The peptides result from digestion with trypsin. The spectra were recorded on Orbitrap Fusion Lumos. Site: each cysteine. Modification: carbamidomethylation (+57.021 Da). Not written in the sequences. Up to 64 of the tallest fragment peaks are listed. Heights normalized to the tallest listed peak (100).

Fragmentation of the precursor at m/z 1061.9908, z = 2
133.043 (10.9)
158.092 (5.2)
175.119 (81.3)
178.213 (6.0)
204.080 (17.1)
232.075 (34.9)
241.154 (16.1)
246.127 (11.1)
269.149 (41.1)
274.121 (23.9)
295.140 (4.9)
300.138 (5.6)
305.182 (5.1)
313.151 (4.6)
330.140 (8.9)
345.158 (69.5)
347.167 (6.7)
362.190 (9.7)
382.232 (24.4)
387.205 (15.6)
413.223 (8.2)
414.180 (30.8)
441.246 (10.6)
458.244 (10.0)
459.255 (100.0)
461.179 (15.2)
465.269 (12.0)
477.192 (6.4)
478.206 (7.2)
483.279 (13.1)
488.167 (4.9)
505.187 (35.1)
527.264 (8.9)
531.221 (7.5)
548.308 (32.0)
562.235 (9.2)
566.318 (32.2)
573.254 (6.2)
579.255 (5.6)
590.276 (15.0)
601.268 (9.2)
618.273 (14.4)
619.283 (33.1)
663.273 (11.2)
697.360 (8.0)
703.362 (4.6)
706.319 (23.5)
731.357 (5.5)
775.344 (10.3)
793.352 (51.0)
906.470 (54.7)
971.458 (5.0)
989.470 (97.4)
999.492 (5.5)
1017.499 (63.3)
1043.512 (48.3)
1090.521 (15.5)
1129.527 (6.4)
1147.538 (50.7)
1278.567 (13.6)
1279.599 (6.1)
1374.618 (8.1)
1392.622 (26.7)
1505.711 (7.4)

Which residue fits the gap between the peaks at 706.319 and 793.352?
Observed 87.033, residue mass 87.032, matched to serine (S).

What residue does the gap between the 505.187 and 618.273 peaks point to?
Subtraction gives 113.086, which matches the residue mass of leucine or isoleucine (L/I) (113.084).

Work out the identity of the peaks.
133.043 a_1 | 204.080 a_2 | 232.075 b_2 | 246.127 int LC-28 | 274.121 int LC | 305.182 y_3 | 313.151 int PGGT | 345.158 b_3 | 387.205 int LCL | 441.246 y_5-18 | 458.244 int ALCL | 459.255 y_5 | 477.192 a_4 | 505.187 b_4 | 531.221 int PVSSC | 590.276 a_5 | 618.273 b_5 | 619.283 y_6 | 703.362 a_6 | 706.319 y_7 | 731.357 b_6 | 775.344 y_8-18 | 793.352 y_8 | 971.458 y_10-18 | 989.470 y_10 | 1090.521 y_11 | 1129.527 y_12-18 | 1147.538 y_12 | 1374.618 y_14-18 | 1392.622 y_14 | 1505.711 y_15

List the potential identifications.
CALCLINMGTPVSSCPGGTK (confidence 0.99)